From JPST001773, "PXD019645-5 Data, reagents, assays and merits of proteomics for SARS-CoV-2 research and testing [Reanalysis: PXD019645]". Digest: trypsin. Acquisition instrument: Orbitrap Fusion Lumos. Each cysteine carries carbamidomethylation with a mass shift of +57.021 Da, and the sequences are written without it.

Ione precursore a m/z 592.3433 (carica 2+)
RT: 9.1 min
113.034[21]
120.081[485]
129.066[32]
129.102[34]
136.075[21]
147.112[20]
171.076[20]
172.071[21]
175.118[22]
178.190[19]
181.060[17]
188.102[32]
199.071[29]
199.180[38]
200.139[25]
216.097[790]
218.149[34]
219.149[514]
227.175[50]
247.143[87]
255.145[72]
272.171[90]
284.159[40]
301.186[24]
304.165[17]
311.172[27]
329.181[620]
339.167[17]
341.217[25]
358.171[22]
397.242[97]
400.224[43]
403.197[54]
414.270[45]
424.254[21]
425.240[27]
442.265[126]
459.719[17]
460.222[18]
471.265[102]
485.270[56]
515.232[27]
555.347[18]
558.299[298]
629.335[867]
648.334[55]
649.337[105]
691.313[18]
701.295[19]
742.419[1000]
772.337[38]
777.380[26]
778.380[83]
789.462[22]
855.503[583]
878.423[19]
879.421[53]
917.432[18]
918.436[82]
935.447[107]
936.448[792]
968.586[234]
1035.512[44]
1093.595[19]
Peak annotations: 175.118 -> y1; 188.102 -> a2; 199.071 -> b2-NH3; 199.180 -> int LL-CO; 216.097 -> b2; 227.175 -> int LL; 255.145 -> y2-NH3; 272.171 -> y2; 301.186 -> a3; 311.172 -> b3-H2O; 329.181 -> b3; 341.217 -> int NLL; 358.171 -> int ASAQ; 414.270 -> a4; 424.254 -> b4-H2O; 425.240 -> b4-NH3; 442.265 -> b4; 471.265 -> y4; 555.347 -> b5; 558.299 -> y5; 629.335 -> y6; 742.419 -> y7; 855.503 -> y8; 968.586 -> y9
Sequence: TNLLIASAQPR [high, 99%]
PTMs: none
Molecular formula: C51H90N16O16
Calculated mass: 1182.6721 Da
Error: -0.0 ppm
Explained intensity: 61%
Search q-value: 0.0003
Precursor neutral mass: 1182.672 Da